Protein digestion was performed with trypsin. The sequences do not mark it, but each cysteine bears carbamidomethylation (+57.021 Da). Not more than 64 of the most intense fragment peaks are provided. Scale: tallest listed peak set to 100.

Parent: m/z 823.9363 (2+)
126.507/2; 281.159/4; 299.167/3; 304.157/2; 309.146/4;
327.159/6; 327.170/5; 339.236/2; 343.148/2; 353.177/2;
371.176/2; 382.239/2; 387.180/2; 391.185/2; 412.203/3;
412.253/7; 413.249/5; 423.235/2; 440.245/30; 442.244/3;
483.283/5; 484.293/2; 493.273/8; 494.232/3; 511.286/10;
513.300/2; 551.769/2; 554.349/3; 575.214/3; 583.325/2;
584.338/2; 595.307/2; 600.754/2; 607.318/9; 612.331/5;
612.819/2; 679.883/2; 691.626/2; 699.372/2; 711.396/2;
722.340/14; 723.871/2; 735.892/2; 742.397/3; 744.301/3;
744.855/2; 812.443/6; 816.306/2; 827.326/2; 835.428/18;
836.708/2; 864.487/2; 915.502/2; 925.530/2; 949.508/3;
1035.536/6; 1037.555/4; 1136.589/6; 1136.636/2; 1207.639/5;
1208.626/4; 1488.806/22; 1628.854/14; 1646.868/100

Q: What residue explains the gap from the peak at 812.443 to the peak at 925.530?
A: It works out to 113.087, which fits leucine or isoleucine (L/I) (residue mass 113.084).

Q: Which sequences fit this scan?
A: TGPAIATSLIDLGDRF
Confidence in the match: very high

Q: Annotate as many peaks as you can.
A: 299.167 -> a4 | 327.170 -> b4 | 412.253 -> a5 | 440.245 -> b5 | 493.273 -> b6-H2O | 494.232 -> y4 | 511.286 -> b6 | 584.338 -> a7 | 595.307 -> y11-H2O²⁺ | 607.318 -> y5 | 612.331 -> b7 | 699.372 -> b8 | 722.340 -> y6 | 735.892 -> y14-H2O²⁺ | 812.443 -> b9 | 835.428 -> y7 | 925.530 -> b10 | 1035.536 -> y9 | 1136.589 -> y10 | 1207.639 -> y11 | 1488.806 -> y14 | 1646.868 -> prec